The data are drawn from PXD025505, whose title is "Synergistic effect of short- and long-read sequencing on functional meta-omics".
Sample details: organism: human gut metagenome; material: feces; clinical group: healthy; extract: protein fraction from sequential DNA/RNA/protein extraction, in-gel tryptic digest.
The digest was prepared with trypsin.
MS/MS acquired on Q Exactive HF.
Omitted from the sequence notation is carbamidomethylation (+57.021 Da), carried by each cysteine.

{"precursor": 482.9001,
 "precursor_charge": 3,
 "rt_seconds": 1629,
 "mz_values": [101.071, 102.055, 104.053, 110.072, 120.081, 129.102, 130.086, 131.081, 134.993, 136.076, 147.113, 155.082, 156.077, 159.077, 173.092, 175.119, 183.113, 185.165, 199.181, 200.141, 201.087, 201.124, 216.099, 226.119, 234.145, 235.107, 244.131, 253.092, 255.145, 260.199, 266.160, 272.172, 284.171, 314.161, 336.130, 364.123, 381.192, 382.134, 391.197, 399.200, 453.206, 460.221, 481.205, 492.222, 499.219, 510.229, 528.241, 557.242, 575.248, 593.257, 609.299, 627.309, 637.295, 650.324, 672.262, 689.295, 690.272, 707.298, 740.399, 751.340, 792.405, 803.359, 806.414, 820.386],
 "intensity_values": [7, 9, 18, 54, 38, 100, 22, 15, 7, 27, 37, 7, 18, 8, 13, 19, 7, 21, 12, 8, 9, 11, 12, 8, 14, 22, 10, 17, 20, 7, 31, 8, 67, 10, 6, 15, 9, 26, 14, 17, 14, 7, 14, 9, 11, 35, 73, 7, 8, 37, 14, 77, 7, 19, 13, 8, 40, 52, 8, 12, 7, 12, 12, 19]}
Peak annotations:
y1: 147.113
y2: 284.171
y3: 399.200
y4: 528.241
y5: 627.309
y5 2+: 314.161
y6: 740.399
b2: 244.131
b3: 391.197
b5: 593.257
b6: 707.298
b7: 820.386
y1-H2O: 129.102
y1-NH3: 130.086
y2-H2O: 266.160
y3-H2O: 381.192
y4-H2O: 510.229
y5-H2O: 609.299
b2-H2O: 226.119
b5-H2O: 575.248
b6-H2O: 689.295
b6-NH3: 690.272
b7-NH3: 803.359
int FS: 235.107
int DH: 253.092
int EDH-H2O: 364.123
int EDH: 382.134
int VEDH: 481.205
E immonium: 102.055
H immonium: 110.072
F immonium: 120.081
Match: KDFSDNLVEDHK
Est. probability: 99%
Chemical formula: C62H95N17O23; Precursor error: -0.1 ppm; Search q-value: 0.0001; Stretches of unproven order: K1-D2, S4-D5